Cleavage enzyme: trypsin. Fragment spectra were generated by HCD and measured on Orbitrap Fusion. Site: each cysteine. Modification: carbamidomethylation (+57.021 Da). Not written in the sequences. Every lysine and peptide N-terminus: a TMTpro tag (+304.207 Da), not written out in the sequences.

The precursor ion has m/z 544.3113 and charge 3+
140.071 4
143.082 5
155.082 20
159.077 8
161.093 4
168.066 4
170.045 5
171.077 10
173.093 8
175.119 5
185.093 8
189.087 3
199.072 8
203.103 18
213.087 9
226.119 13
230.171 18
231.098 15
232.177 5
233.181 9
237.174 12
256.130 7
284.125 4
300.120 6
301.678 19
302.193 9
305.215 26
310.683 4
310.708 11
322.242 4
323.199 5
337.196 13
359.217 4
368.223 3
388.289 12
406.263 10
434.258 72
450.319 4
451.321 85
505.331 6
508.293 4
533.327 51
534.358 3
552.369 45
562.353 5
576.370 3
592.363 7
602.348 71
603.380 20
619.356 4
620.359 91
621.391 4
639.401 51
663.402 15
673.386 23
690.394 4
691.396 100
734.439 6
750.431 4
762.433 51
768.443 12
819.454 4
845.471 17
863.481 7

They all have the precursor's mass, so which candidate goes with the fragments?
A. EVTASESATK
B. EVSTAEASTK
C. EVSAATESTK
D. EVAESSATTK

Which one? C, EVSAATESTK. How many b and y ions match? 4 for A, 6 for B, 10 for C and 4 for D.

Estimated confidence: 99%
Annotation:
internal-AA	143.082
internal-AT-H2O	155.082
internal-SA	159.077
internal-ST-CO	161.093
internal-ST-H2O	171.077
internal-AT	173.093
internal-ST	189.087
internal-TE-CO	203.103
internal-TE-H2O	213.087
internal-TE	231.098
intact tag	305.215
a(1)	406.263
b(1)	434.258
y(1)	451.321
a(2)	505.331
b(2)	533.327
y(2)-H2O	534.358
y(2)	552.369
a(3)	592.363
b(3)-H2O	602.348
b(3)	620.359
y(3)-H2O	621.391
y(3)	639.401
a(4)	663.402
b(4)-H2O	673.386
b(4)	691.396
a(5)	734.439
y(4)-H2O	750.431
b(5)	762.433
y(4)	768.443
b(6)-H2O	845.471
b(6)	863.481